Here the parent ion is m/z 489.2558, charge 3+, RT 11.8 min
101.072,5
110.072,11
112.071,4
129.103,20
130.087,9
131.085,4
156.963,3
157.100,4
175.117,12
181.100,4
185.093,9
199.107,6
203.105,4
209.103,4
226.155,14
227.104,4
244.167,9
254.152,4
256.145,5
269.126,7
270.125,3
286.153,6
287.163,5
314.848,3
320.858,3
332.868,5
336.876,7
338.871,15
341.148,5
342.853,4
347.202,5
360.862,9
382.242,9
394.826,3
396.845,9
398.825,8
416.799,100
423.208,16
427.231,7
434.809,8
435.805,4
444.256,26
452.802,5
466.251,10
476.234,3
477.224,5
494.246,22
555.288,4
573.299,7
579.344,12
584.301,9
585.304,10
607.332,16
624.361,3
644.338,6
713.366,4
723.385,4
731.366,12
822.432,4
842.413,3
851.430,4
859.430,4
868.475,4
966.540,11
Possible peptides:
  ERHALQSAEPTAR | near certain
Formula: C60H100N22O21; Matched intensity: 35%; Bond coverage: 10 of 12; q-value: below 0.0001; Organism: Corynebacterium glutamicum; Neutral mass: 1464.746 Da
Fragment matches: immonium Q = 101.072, immonium H = 110.072, y1 = 175.117, b3-H2O++ = 203.105, b2-NH3 = 269.126, b2 = 286.153, y3 = 347.202, b3 = 423.208, y4-NH3 = 427.231, y4 = 444.256, a4 = 466.251, b4-H2O = 476.234, b4-NH3 = 477.224, b4 = 494.246, y5-H2O = 555.288, y5 = 573.299, b5 = 607.332, y6 = 644.338, y7-H2O = 713.366, y7 = 731.366, b7 = 822.432, y8-NH3 = 842.413, y8 = 859.430

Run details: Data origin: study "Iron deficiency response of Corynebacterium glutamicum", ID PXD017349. Material from Corynebacterium glutamicum ATCC 13032 was analysed. Experimental condition: strain: ATCC 13032; genotype: wild type; material: cells; medium: glucose minimal medium; time: late exponential phase; treatment: regular iron; dose: 36 µM iron. Enzymatic digestion was performed using trypsin. Mass spectrometer: TripleTOF 6600.